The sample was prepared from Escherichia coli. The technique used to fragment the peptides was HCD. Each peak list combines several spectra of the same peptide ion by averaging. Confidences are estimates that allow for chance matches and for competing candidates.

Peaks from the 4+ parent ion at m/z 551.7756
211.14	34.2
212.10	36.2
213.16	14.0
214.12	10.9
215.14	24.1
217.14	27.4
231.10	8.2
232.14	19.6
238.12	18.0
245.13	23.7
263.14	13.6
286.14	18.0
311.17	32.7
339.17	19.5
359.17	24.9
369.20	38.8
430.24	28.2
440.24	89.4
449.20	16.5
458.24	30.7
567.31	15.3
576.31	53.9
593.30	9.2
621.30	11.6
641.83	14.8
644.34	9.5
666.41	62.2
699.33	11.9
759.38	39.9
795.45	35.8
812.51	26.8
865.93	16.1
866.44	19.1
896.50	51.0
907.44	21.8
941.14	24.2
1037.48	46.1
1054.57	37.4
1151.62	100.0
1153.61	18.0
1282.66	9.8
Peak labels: 232.14 -> y2 +GR | 369.20 -> y3 +H | 440.24 -> y4 +A | 666.41 -> y6 +LI | 795.45 -> y7 +E | 896.50 -> y8 +T | 1054.57 -> y10 +SA | 1151.62 -> y11 +P | 576.31 -> y11++ | 245.13 -> b2 +FP | 359.17 -> b3 +N | 458.24 -> b4 +V | 621.30 -> b5 +Y | 567.31 -> y11-H2O++ | 217.14 -> a2 | 430.24 -> a4 | 593.30 -> a5 | 212.10 -> PN internal | 214.12 -> NV internal | 231.10 -> TE internal | 263.14 -> VY internal | 286.14 -> GID internal | 311.17 -> PNV internal | 449.20 -> YGID internal | 644.34 -> PNVYGI internal
Peptide call: FPNVYGIDM[Oxidation]PSATELIAHGR (0.99)
Mods: oxidation on M9
Theoretical neutral mass: 2203.0732 Da
Intensity explained: 69%
Order not shown by the fragments: F1-P2, G6-M9, S11-A12, G19-R20